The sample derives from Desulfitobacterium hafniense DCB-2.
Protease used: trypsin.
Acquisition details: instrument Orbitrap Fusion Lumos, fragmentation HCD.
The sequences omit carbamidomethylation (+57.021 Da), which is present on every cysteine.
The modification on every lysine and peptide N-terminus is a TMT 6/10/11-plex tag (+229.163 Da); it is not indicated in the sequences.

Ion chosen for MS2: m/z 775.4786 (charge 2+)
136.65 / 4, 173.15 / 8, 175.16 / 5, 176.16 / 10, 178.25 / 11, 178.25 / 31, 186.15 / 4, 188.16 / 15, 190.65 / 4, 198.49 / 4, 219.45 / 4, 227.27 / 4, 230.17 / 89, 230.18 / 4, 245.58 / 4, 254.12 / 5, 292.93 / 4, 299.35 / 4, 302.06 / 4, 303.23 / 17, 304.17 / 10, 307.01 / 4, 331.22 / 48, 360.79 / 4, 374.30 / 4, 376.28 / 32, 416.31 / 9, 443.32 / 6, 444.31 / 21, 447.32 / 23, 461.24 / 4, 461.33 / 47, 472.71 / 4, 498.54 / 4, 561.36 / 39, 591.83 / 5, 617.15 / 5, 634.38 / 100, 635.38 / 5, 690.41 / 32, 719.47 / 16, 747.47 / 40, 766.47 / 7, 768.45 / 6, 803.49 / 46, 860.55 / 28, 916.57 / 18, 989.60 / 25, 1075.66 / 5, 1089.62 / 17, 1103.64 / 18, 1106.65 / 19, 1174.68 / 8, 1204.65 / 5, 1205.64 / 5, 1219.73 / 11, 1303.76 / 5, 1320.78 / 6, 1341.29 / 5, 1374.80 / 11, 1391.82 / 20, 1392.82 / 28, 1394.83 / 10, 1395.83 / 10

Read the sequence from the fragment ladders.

With m/z 775.4786 and charge 2+, the precursor has a neutral mass of 1548.943 Da.

With water plus a proton (19.018) as the starting point, the y ladder from the C-terminus reads:
y1 376.28: +357.26 = K(+229.16)
y2 447.32: +71.04 = A
y3 561.36: +114.04 = N
y4 690.41: +129.05 = E
y5 803.49: +113.08 = L/I
y6 916.57: +113.08 = L/I
y7 1106.65: +190.08 = W(+3.99)
y8 1219.73: +113.08 = L/I
Between the last y ion and the whole peptide (MH+): 330.22 = T with the terminal +229.16

b series from the N-terminal end, starting value H+ (1.007):
b1 331.22: +330.21 = T with the terminal +229.16
b2 444.31: +113.09 = L/I
b3 634.38: +190.07 = W(+3.99)
b4 747.47: +113.09 = L/I
b5 860.55: +113.08 = L/I
b6 989.60: +129.05 = E
b7 1103.64: +114.04 = N
b8 1174.68: +71.04 = A
Whole peptide (MH+, less water) minus the last b ion: 357.26 = K(+229.16)

The peptide TLW(+3.99)ILENAK is the match, with a theoretical mass of 1548.928 Da. The mass differences alone cannot distinguish L from I.

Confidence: 0.90
Peak assignments: y1 = 376.28, y2 = 447.32, y3 = 561.36, y4 = 690.41, y5 = 803.49, y6 = 916.57, y7 = 1106.65, y8 = 1219.73, b1 = 331.22, b2 = 444.31, b3 = 634.38, b4 = 747.47, b5 = 860.55, b6 = 989.60, b7 = 1103.64, b8 = 1174.68, y7-NH3 = 1089.62, a1 = 303.23, a2 = 416.31, a4 = 719.47, precursor-H2O++ = 766.47, internal LW(+3.99) = 304.17, cleaved tag = 230.17